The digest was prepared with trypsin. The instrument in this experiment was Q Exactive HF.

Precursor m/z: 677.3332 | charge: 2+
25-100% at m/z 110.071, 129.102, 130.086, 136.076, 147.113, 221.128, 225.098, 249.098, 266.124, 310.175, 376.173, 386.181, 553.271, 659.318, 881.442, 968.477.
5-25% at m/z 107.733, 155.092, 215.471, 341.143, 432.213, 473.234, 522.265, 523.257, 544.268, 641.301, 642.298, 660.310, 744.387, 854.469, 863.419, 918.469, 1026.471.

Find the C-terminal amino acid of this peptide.
Lysine [K].

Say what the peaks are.
110.071  Imm-H
129.102  y1-H2O+
130.086  y1-NH3+
136.076  Imm-Y
147.113  y1+
221.128  a2+
225.098  HS internal
310.175  y2+
386.181  b3+
432.213  b8-H2O++
473.234  y3+
544.268  y9-H2O++
553.271  y9++
744.387  y6+
863.419  b8-H2O+
968.477  y8+
1026.471  b9-H2O+

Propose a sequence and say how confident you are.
{"TFHSHGITYYK": 0.99}

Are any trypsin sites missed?
It has none.